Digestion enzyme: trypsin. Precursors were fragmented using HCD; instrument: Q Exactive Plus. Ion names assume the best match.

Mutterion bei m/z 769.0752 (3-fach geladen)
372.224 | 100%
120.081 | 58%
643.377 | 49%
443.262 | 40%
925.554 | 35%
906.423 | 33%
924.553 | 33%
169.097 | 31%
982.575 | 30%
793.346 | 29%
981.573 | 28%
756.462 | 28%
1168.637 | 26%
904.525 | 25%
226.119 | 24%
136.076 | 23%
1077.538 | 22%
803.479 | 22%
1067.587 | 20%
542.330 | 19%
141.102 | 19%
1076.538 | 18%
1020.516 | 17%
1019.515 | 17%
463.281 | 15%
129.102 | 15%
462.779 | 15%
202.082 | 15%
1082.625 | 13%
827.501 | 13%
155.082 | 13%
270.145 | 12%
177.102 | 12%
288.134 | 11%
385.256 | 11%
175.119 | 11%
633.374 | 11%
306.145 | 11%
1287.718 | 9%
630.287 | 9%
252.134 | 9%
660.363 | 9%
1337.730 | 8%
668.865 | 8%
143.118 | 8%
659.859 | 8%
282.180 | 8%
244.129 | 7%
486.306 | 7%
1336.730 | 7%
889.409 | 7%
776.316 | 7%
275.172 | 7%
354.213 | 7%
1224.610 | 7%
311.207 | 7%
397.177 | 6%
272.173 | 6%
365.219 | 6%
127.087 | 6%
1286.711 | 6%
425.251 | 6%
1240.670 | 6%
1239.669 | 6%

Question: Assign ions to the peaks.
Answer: imm. F at 120.08; int(GP-CO) at 127.09; y1-H2O at 129.10; imm. Y at 136.08; int(PA-CO) at 141.10; int(GP) at 155.08; int(PA) at 169.10; b2-H2O at 226.12; b2 at 244.13; y3 at 275.17; int(PAL) at 282.18; int(GFT-H2O) at 288.13; int(GFT) at 306.15; y4-H2O at 354.21; y4 at 372.22; b7^2 at 397.18; y5 at 443.26; y10^2 at 462.78; y10^2 iso1 at 463.28; y6 at 542.33; b6 at 630.29; y7 at 643.38; y8 at 756.46; b7-NH3 at 776.32; b7 at 793.35; y9 at 827.50; b8-NH3 at 889.41; b8 at 906.42; y10 at 924.55; y10 iso1 at 925.55; y11 at 981.57; y11 iso1 at 982.58; b9 at 1019.52; b9 iso1 at 1020.52; b10 at 1076.54; b10 iso1 at 1077.54; y12 at 1082.63; y14 at 1286.71; y14 iso1 at 1287.72

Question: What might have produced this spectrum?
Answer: KDSQGNYIIGFTGPALTVAPGAK 0.99